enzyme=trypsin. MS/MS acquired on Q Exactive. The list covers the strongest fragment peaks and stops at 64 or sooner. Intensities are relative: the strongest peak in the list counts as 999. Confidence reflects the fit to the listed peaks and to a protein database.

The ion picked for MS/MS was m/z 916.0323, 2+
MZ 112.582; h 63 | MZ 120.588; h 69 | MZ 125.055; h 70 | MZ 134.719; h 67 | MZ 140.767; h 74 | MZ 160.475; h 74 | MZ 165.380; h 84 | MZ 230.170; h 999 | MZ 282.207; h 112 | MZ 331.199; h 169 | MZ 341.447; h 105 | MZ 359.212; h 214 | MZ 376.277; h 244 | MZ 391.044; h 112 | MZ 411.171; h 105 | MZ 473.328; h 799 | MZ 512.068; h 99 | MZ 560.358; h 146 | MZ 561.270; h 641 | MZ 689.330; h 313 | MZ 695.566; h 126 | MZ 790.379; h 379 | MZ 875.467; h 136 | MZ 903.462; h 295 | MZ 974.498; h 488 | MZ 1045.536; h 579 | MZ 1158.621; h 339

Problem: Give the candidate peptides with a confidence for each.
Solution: (+229.16)-ESDQTLAALLSPK(+229.16)
Estimated probability: 0.99

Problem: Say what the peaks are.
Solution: 376.28: y1+, 473.33: y2+, 560.36: y3+, 359.21: b1+, 561.27: b3+, 689.33: b4+, 790.38: b5+, 903.46: b6+, 974.50: b7+, 1045.54: b8+, 1158.62: b9+, 875.47: a6+, 230.17: tag ion

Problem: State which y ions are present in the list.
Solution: y1, y2 and y3.

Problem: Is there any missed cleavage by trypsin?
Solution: It has none.